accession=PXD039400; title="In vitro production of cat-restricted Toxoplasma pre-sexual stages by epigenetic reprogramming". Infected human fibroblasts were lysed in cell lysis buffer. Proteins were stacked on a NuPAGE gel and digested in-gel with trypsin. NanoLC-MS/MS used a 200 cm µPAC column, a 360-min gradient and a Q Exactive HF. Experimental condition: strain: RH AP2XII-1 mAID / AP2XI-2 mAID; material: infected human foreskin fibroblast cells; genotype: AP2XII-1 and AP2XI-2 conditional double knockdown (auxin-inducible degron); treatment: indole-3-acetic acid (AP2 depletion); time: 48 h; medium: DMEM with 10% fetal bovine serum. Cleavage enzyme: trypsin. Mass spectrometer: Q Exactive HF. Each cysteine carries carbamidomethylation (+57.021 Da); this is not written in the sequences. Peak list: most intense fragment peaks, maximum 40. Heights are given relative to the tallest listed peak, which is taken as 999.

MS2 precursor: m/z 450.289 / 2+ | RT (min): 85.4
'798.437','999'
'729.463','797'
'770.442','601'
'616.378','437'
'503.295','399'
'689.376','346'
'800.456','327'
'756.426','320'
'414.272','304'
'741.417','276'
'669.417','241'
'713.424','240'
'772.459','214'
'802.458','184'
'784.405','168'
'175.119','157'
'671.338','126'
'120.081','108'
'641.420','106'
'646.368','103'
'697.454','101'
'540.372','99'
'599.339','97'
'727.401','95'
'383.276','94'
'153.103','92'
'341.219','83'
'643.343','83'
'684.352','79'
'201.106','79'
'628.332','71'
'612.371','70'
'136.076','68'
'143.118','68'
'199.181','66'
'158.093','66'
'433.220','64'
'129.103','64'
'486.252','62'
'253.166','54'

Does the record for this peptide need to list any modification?
Negative.

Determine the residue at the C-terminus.
The residue is arginine (R).

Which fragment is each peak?
y1 at 175.119, y4 at 503.295, y5 at 616.378, y6 at 729.463, b6 at 612.371, y1-NH3 at 158.093, b2-H2O at 153.103, a2 at 143.118

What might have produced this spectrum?
AVLLSQLR - 0.99